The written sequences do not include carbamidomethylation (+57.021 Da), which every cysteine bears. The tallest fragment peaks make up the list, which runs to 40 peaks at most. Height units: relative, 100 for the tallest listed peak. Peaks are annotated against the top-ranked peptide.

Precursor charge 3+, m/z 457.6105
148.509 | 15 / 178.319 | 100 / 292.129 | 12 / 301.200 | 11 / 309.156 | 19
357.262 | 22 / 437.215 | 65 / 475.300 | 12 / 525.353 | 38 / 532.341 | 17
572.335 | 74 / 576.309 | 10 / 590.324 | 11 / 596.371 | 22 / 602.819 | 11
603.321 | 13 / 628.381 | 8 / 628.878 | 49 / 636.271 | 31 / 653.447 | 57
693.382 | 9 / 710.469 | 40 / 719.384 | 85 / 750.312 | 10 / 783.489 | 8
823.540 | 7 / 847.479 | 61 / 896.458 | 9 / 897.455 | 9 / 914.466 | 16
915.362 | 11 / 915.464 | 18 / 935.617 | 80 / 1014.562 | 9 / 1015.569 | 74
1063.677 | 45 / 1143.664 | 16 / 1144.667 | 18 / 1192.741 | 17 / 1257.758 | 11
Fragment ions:
m/z 719.384: c6
m/z 935.617: z9
m/z 572.335: c10 2+
m/z 1015.569: c9
m/z 437.215: c3
m/z 847.479: c7
m/z 653.447: z6
m/z 628.878: c11 2+
m/z 1063.677: z10
m/z 710.469: z7
m/z 525.353: z5
m/z 596.371: z11 2+
m/z 357.262: z3
m/z 309.156: c2
m/z 1144.667: c10 iso1
m/z 1192.741: z11+H
m/z 532.341: z10 2+
m/z 1143.664: c10
m/z 292.129: b2
m/z 1014.562: c9-H
m/z 823.540: y8
Putative IDs: {"YQQKPGKAPKLL": 0.99}
PTMs: none
Elemental formula: C64H107N17O16
Calculated mass: 1369.8082 Da
Mass error: +1.1 ppm
Bond coverage: 10 of 11
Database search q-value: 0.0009
Residues whose order the peaks leave open: A8-P9

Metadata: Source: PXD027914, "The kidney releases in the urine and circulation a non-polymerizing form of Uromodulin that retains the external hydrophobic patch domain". The sample was taken from Homo sapiens. The sample: method: Orbitrap Fusion Lumos, chymotrypsin digest, EThcD. Digestion protease: chymotrypsin. Dissociation method: EThcD.